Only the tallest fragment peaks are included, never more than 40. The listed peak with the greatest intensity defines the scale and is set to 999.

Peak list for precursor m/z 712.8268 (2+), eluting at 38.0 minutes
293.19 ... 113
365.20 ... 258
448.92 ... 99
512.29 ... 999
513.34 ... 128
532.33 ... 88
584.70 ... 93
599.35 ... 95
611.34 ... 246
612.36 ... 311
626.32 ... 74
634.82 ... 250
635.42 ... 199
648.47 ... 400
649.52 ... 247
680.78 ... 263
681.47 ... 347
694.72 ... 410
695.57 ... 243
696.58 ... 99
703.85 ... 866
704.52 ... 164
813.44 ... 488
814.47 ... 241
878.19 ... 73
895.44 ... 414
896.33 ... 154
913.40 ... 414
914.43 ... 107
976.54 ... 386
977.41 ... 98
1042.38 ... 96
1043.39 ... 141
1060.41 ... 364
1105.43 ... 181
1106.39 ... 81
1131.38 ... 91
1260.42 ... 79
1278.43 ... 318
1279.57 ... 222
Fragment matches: 365.20 -> y3 +AM(+15.99)K | 512.29 -> y4 +M(+15.99) | 611.34 -> y5 +V | 813.44 -> y7 +TT | 976.54 -> y8 +Y | 1105.43 -> y9 +E | 634.82 -> y10^2 +Y | 612.36 -> b5 | 913.40 -> b8 +TTV | 1060.41 -> b9 +M(+15.99) | 1131.38 -> b10 +A | 1278.43 -> b11 +M(+15.99) | 895.44 -> b8-18 | 1042.38 -> b9-18 | 1260.42 -> b11-18 | 703.85 -> p-18^2 | 513.34 -> y4 M+1 | 896.33 -> b8-18 M+1 | 914.43 -> b8 M+1 | 977.41 -> y8 M+1 | 1106.39 -> y9 M+1 | 1279.57 -> b11 M+1
Match: GVYEYTTVM(+15.99)AM(+15.99)K
Confidence in the match: almost certain
Modified residues: oxidation on M9 and oxidation on M11
Formula: C62H97N13O21S2
Calculated monoisotopic mass: 1423.6363 Da
Precursor mass error: +1.9 ppm
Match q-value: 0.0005
Observed mass: 1423.639 Da
Order not shown by the fragments: G1-V2

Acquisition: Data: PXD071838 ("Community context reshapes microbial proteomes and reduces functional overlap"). Proteolytic enzyme: trypsin. For these spectra the fragmentation method was CID. Expect fragment mass errors of up to 0.5 m/z.